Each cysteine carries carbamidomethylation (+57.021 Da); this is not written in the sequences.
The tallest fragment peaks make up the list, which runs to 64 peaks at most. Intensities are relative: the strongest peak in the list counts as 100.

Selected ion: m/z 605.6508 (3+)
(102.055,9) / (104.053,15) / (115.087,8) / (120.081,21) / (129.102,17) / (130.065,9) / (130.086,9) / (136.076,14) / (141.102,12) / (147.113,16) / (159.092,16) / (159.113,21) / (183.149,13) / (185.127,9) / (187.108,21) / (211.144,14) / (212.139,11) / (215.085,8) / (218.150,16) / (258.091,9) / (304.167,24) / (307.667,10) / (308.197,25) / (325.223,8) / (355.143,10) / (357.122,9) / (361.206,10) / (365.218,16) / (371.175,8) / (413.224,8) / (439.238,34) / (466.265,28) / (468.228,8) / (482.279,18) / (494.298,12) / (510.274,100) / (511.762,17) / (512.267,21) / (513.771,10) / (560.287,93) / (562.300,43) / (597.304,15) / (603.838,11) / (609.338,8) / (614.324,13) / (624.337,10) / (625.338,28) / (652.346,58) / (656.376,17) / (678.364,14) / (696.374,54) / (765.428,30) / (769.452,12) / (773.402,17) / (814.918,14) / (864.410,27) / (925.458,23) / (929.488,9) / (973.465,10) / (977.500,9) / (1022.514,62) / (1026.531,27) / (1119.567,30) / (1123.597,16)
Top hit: VSPPLMAPPCIWTFAK
Chance of being right: 99%
PTMs: only the fixed ones; Chemical formula: C86H131N19O20S2; Cleavages seen: 12 of 15; Source protein: Protein TMED8 (TMED8, Q6PL24); Protein positions: 152-167; Taxon: Homo sapiens
Fragment annotation: 147.113 [y1]; 218.150 [y2]; 365.218 [y3]; 466.265 [y4]; 652.346 [y5]; 765.428 [y6]; 925.458 [y7]; 1022.514 [y8]; 511.762 [y8++]; 1119.567 [y9]; 560.287 [y9++]; 814.918 [y14++]; 187.108 [b2]; 494.298 [b5]; 625.338 [b6]; 696.374 [b7]; 129.102 [y1-H2O]; 130.086 [y1-NH3]; 678.364 [b7-H2O]; 159.113 [a2]; 183.149 [int(PL-CO)]; 211.144 [int(PL)]; 258.091 [int(PC)]; 308.197 [int(PPL)]; 355.143 [int(PPC)]; 371.175 [int(PCI)]; 413.224 [int(PLMA)]; 439.238 [int(PPLM)]; 468.228 [int(PPCI)]; 510.274 [int(PPLMA)]; 104.053 [imm(M)]; 120.081 [imm(F)]; 159.092 [imm(W)]; 512.267 [y8++ M+1]

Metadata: The sample material stems from Homo sapiens. The protease here was trypsin. Fragmentation = HCD.